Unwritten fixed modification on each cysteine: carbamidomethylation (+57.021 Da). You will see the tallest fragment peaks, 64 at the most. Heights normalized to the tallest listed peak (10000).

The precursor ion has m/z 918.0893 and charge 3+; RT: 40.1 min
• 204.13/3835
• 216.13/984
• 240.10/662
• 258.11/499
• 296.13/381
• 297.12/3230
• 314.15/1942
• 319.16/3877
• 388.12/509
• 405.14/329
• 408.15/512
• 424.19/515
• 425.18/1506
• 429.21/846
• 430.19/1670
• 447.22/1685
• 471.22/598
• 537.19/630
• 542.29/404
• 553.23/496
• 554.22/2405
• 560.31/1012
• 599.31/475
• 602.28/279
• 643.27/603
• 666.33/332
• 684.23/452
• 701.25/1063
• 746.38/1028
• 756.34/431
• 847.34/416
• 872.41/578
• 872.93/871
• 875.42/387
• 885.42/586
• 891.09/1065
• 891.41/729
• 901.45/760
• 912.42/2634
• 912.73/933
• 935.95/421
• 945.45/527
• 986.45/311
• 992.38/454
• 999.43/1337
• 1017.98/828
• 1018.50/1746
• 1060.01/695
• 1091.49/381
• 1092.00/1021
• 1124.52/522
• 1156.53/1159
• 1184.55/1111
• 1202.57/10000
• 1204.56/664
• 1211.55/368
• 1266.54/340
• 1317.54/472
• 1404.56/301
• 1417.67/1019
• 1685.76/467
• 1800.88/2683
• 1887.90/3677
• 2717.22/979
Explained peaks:
  204.13 y2 +GK
  319.16 y3 +N[Deamidated]
  447.22 y4 +Q
  560.31 y5 +I
  746.38 y6 +W
  875.42 y7 +E
  1202.57 y10 +PTE
  1800.88 y16
  1887.90 y17 +S
  1017.98 y18²⁺ +F
  314.15 b3 +QGQ
  430.19 y4-NH3
  429.21 y7-H2O²⁺
  986.45 y8-H2O
  1184.55 y10-H2O
  935.95 y17-NH3²⁺
  1211.55 y21-NH3²⁺
  296.13 b3-H2O
  297.12 b3-NH3
  424.19 b4-H2O
  425.18 b4-NH3
  553.23 b5-H2O
  554.22 b5-NH3
  701.25 b6-NH3
  847.34 b7-H2O
  992.38 b9-NH3
  1266.54 b22-NH3²⁺
  912.42 precursor-NH3³⁺
  216.13 int SK
  240.10 int QE-H2O
  258.11 int QE
  405.14 int QEM[Oxidation]
  542.29 int PTQSK
  643.27 int PTEEW
  1018.50 y18²⁺ 13C
Candidate sequences:
  QGQQEM[Oxidation]FSGPTQSKPTEEWIQN[Deamidated]GK - almost certain, 99%
Calculated mass: 2751.2446 Da; Intensity explained: 74%; Bond coverage: 11 of 23; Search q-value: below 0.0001; Protein match: Uncharacterized protein (SMACR_00508, A0A8S9A3A0); Location: 408-431; Taxon: Sordaria macrospora; Precursor neutral mass: 2751.246 Da; Stretches of unproven order: Q1-Q3, Q4-M6, G9-K14, P15-E17, G23-K24

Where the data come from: The sample is from Sordaria macrospora. Conditions of this sample: strain: R19027 (wild type); genotype: wild type; genome: PRJNA391581; material: mycelium; time: 7 days; medium: BMM liquid medium; method: trypsin digestion, pH 8. The digesting enzyme was trypsin.